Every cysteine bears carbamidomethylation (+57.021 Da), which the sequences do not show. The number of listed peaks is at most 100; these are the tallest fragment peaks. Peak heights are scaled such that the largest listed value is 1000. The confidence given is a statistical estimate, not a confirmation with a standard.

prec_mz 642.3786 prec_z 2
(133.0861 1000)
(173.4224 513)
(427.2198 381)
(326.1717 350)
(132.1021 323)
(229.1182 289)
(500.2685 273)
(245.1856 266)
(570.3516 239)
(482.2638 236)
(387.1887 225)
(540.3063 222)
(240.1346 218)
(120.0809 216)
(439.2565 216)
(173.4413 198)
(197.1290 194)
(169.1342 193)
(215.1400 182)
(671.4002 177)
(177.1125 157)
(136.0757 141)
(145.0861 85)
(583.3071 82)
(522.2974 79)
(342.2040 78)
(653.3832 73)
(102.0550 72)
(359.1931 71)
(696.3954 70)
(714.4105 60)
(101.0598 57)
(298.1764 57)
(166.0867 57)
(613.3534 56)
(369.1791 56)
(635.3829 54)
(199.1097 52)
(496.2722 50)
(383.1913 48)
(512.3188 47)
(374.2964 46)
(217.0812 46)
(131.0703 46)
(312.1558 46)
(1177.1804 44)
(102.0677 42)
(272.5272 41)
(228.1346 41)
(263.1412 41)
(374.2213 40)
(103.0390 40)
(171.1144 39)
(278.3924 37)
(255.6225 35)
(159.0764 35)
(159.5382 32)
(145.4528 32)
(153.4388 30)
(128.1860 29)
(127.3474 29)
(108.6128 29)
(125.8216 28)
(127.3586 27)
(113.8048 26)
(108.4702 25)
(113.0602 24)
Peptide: GTVEIITPVELI
Assignment confidence: 0.99
Alternatives: n/a
Modified residues: none
Chemical formula: C59H102N12O19
Precursor error: +3.3 ppm
Matched intensity: 43%
Backbone bonds with an ion: 8 of 11
Neutral mass: 1282.743 Da
Termini: one end was not made by the enzyme
Fragment ions: imm(E) at 102.0550, y1 at 132.1021, b2 at 159.0764, b3-H2O at 240.1346, y2 at 245.1856, internal TPV at 298.1764, internal PVE at 326.1717, internal VEI at 342.2040, a4 at 359.1931, b4-H2O at 369.1791, y3 at 374.2213, b4 at 387.1887, internal TPVE at 427.2198, internal PVEL at 439.2565, b5-H2O at 482.2638, b5 at 500.2685, y5 at 570.3516, b6 at 613.3534, y6-H2O at 653.3832, y6 at 671.4002, b7-H2O at 696.3954, b7 at 714.4105

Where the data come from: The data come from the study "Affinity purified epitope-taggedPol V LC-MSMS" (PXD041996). The sample derives from Arabidopsis thaliana. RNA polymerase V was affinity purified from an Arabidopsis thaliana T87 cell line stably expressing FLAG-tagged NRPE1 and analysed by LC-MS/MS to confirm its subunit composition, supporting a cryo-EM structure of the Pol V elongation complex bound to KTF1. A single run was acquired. Experimental condition: strain: T87 cell line; material: cultured cells; genotype: stably expressing 3xFLAG-10xHis-NRPE1 and GFP; extract: anti-FLAG affinity purified Pol V complex; medium: JPL3 medium. The proteins had been digested by trypsin. MS instrument: Q Exactive | fragmentation: HCD.